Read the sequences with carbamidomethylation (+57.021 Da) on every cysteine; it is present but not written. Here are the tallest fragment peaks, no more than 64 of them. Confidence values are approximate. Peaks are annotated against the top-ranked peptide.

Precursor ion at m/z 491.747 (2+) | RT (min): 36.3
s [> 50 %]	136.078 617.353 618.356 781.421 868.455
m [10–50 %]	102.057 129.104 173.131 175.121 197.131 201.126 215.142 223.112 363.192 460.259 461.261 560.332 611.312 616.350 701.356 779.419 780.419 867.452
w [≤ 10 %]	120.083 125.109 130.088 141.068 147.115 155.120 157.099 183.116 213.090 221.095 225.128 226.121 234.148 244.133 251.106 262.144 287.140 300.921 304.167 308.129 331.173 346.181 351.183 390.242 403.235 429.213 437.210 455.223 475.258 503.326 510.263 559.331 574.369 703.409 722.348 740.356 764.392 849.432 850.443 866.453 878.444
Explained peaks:
| m/z | ion |
|---|---|
| 147.12 | y1 |
| 262.14 | y2 |
| 363.19 | y3 |
| 510.26 | y4 |
| 611.31 | y5 |
| 740.36 | y6 |
| 129.10 | y1-H2O |
| 130.09 | y1-NH3 |
| 244.13 | y2-H2O |
| 722.35 | y6-H2O |
| 225.13 | b2-H2O |
| 455.22 | b4-H2O |
| 102.06 | a1 |
| 215.14 | a2 |
| 120.08 | immonium F |
ID: ELETFTDK
Conf.: probable, 90%
Other contenders: none in contention
Modifications: none; Formula: C43H67N9O17; Cleavages seen: 6 of 7; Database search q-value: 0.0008

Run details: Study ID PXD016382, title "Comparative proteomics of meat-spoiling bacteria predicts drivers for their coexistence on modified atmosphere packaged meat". The sample: material: bacterial cells; medium: meat simulation medium; time: exponential growth phase. Peptides were produced with trypsin as the protease. Acquisition: HCD on Q Exactive HF-X.